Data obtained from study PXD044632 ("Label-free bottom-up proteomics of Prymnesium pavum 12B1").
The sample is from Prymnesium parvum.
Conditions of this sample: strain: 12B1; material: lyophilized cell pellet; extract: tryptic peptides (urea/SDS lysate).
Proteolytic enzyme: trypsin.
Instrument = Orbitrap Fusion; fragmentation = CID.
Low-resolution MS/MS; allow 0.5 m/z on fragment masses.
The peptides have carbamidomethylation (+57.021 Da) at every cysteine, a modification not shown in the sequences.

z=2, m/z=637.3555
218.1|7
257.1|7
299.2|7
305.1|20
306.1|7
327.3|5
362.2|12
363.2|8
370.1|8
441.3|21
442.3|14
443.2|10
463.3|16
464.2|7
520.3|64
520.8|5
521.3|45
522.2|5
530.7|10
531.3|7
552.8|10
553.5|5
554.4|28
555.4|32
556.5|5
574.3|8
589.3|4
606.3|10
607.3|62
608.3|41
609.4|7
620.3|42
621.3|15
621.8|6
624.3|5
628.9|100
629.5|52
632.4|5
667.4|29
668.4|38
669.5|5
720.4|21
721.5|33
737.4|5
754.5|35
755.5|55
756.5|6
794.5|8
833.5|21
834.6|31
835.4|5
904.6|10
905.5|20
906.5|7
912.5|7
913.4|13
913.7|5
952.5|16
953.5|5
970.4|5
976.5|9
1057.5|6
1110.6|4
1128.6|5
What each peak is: 218.1 = y2+ +AK; 305.1 = y3+ +S; 362.2 = y4+ +G; 463.3 = y5+ +T; 520.3 = y6+ +G; 607.3 = y7+ +S; 720.4 = y8+ +L; 833.5 = y9+ +I; 904.6 = y10+ +A; 299.2 = b3+ +AVQ; 370.1 = b4+ +A; 441.3 = b5+ +A; 554.4 = b6+ +I; 667.4 = b7+ +L; 754.5 = b8+ +S; 912.5 = b10+ +GT; 589.3 = y7-H2O+; 737.4 = b8-NH3+; 794.5 = b9-NH3+; 952.5 = b11-NH3+; 1110.6 = b13-NH3+; 953.5 = b11-NH3+ 13C
Sequence: AVQAAILSGTGSAK (almost certain, 99%)
PTMs: none
Molecular formula: C54H96N16O19
Error: -5.7 ppm
Matched intensity: 36%
Cleavages seen: 10 of 13
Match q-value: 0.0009
Precursor neutral mass: 1272.696 Da
Specificity: one end was not made by the enzyme
Order taken from the database: A1-Q3, A13-K14